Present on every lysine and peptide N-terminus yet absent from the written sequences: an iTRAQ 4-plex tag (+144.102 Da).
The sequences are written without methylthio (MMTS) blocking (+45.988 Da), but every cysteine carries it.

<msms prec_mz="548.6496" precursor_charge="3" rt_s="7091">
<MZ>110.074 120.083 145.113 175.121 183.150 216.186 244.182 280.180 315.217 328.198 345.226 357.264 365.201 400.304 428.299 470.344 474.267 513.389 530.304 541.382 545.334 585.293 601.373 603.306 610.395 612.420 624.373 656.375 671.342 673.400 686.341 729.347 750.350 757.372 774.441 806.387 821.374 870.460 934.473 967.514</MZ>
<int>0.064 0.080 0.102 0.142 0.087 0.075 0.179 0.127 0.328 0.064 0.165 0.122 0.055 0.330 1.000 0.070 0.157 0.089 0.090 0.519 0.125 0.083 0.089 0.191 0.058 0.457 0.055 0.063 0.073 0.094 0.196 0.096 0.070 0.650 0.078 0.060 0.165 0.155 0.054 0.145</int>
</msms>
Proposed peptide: VILTGEITQGLTVR (confidence 90%)
Monoisotopic mass: 1642.9740 Da
Bond coverage: 7 of 13
Protein: Large ribosomal subunit protein uL15 (rplO, B5ELZ8)
Taxon: Acidithiobacillus ferrooxidans
Interpreted peaks:
175.121: y1
545.334: y5
673.400: y6
774.441: y7
244.182: b1
357.264: b2
470.344: b3
656.375: y6-NH3
328.198: y6-H2O++
610.395: b5-H2O
216.186: a1
Another precursor seems to contribute: VALIAPIAM[Oxidation]EEGLR, 3+, precursor 548.32. Ions: b2 315.217, y3 345.226, b3 428.299, y4 474.267, b4 541.382, b5 612.420, y6 750.350, y8 934.473

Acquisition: Species sampled: Acidithiobacillus ferrooxidans ATCC 53993. Sample details: strain: ATCC 53993; material: cells; itraq mix: control (114), adapted to 100 mM CdSO4 (115), 60 min shock in 75 mM CdSO4 (116). Proteins were cut into peptides with trypsin. Analysis was carried out on TripleTOF 5600.